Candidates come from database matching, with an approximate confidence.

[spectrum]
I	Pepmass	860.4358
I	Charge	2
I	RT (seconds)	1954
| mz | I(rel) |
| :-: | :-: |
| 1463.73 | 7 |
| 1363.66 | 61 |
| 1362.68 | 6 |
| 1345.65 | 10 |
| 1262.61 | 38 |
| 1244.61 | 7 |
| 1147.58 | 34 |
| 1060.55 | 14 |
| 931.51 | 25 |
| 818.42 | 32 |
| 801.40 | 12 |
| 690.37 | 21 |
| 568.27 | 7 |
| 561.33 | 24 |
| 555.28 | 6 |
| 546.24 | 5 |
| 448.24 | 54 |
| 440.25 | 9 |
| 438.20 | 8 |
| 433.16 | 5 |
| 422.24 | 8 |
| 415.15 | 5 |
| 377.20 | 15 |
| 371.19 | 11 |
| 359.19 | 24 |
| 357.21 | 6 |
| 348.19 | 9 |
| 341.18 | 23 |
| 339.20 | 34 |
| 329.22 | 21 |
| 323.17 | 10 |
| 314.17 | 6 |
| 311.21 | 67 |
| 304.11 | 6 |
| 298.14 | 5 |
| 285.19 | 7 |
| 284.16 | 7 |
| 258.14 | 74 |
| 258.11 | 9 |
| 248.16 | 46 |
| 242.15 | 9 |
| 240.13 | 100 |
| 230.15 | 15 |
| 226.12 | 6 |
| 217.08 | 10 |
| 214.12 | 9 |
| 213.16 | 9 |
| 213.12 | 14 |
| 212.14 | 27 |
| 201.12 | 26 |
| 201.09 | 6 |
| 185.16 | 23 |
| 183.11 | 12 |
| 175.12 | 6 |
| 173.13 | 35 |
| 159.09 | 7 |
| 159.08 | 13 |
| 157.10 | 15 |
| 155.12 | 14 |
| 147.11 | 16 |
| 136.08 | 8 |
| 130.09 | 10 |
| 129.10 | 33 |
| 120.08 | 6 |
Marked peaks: a_2 = 129.10, y_1-NH3 = 130.09, y_1 = 147.11, b_2 = 157.10, internal GT = 159.08, internal TV-CO = 173.13, internal TV-H2O = 183.11, internal AE = 201.09, internal TV = 201.12, internal TD = 217.08, a_3 = 230.15, b_3-H2O = 240.13, internal IQ = 242.15, y_2 = 248.16, internal QE = 258.11, b_3 = 258.14, internal TDS = 304.11, internal EIA = 314.17, a_4 = 329.22, b_4-H2O = 339.20, b_4 = 357.21, y_3-H2O = 359.19, internal Q[Deamidated]IQ = 371.19, y_3 = 377.20, internal TDSQ[Deamidated] = 433.16, b_5-H2O = 440.25, y_4 = 448.24, b_6-H2O = 555.28, y_5 = 561.33, y_6 = 690.37, y_7-NH3 = 801.40, y_7 = 818.42, y_8 = 931.51, y_9 = 1060.55, y_10 = 1147.58, y_11-H2O = 1244.61, y_11 = 1262.61, y_12-H2O = 1345.65, y_12 = 1363.66
Assignment: VGTVTDSQ[Deamidated]IQEIAETK - 99%
PTMs: deamidation on Q8
Theoretical neutral mass: 1718.8574 Da
Matched intensity: 75%
Cleavages seen: 14 of 15
Source protein: Large ribosomal subunit protein uL11 (rplK, B6ENR7)
Residues: 98-113
Taxon: Aliivibrio salmonicida
Observed mass: 1718.857 Da
Residues the ladder does not order: V1-G2

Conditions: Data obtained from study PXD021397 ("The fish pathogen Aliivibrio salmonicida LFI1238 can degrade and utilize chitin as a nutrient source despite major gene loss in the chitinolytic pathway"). Species sampled: Aliivibrio salmonicida LFI1238. The peptides result from digestion with trypsin. Spectra were recorded on Q Exactive using HCD fragmentation.